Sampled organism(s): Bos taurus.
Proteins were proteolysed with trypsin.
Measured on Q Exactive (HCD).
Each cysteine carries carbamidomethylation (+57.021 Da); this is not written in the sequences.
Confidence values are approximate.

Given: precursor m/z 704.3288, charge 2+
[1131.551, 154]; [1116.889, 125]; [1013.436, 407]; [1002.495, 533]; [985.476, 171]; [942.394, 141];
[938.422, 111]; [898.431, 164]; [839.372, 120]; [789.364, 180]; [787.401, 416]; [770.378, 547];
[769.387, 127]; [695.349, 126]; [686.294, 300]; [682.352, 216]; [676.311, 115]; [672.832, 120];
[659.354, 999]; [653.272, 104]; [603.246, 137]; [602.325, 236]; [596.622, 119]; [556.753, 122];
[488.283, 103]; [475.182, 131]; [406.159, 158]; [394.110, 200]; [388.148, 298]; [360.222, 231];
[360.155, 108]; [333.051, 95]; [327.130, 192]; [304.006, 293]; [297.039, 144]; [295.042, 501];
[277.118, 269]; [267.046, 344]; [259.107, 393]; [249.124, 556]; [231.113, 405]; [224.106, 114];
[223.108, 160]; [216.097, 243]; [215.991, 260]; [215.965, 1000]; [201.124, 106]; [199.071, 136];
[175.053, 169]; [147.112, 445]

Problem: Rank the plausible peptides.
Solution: EFESQQGGGQNVK [99%]

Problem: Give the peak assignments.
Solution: y1 147.112, y3 360.222, y4 488.283, y6 602.325, y7 659.354, y8 787.401, y10 1002.495, y11 1131.551, b2 277.118, b3 406.159, y8-NH3 770.378, y9-NH3 898.431, y10-NH3 985.476, b2-H2O 259.107, b3-H2O 388.148, b4-H2O 475.182, b5-H2O 603.246, a2 249.124, SQ internal 216.097

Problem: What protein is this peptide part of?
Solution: FYVE, RhoGEF and PH domain containing 5 (FGD5, F1MUW3), residues 1054 to 1066.

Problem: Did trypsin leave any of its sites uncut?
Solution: No, none.